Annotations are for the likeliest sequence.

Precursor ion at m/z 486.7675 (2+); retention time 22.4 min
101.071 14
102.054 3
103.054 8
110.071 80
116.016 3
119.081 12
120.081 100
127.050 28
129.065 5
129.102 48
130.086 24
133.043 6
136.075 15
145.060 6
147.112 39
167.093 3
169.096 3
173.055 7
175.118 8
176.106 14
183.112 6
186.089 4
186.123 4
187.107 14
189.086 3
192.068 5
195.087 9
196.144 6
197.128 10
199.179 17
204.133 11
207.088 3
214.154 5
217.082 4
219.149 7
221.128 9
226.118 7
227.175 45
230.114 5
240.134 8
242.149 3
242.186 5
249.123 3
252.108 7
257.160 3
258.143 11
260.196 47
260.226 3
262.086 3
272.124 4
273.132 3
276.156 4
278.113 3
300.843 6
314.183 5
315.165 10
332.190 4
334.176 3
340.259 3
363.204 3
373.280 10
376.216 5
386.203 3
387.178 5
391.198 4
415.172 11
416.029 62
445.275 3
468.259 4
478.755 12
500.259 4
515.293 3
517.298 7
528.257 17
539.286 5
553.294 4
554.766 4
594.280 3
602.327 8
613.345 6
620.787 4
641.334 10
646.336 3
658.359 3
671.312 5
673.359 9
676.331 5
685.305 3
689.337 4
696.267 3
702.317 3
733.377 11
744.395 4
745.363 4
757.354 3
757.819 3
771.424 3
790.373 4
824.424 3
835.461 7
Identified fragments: 147.112 = y1; 204.133 = y2; 332.190 = y3; 445.275 = y4; 835.461 = y8; 195.087 = b2; 252.108 = b3; 415.172 = b4; 528.257 = b5; 641.334 = b6; 129.102 = y1-H2O; 130.086 = y1-NH3; 186.123 = y2-H2O; 187.107 = y2-NH3; 314.183 = y3-H2O; 315.165 = y3-NH3; 167.093 = a2; 387.178 = a4; 500.259 = a5; 613.345 = a6; 278.113 = int GGY; 334.176 = int GYL; 391.198 = int GGYL; 101.071 = immonium Q; 110.071 = immonium H; 136.075 = immonium Y
Best hit: HGGYLLQGK
Match probability: 99%
Mods: none | Theoretical neutral mass: 971.5189 Da | Intensity explained: 36% | Bonds covered: 8 of 8 | Peptide ends: one end was not made by the enzyme | Order not shown by the fragments: none

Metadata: Digestion: trypsin. Note that the instrument was Q Exactive HF.